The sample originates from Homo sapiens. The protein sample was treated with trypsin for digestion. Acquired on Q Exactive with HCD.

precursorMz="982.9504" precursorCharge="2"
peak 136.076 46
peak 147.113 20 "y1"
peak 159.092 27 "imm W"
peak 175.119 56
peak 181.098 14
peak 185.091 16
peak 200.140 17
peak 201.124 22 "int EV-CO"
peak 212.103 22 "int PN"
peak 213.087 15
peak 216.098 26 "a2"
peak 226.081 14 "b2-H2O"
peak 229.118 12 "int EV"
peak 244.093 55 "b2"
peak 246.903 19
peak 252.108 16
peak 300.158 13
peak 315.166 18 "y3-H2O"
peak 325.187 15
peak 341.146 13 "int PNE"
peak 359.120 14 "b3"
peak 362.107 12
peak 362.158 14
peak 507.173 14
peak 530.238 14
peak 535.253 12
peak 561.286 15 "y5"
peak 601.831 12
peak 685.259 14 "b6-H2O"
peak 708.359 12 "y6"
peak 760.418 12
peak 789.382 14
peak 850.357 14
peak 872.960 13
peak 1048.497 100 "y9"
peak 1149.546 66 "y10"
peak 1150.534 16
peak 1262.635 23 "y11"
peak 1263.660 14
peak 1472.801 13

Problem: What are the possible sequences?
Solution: NEDGTWLTPNEFEVEGK, 0.99

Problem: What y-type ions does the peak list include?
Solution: y1, y5, y6, y9, y10 and y11.

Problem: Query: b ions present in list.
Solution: b2 and b3.

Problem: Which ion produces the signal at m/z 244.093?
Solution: That's b2 at m/z 244.093, in other words the first 2 residues (NE), charge 1+.

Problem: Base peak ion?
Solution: The peak at m/z 1048.497 is the ion y9, which here means the last 9 residues (PNEFEVEGK), charge 1+.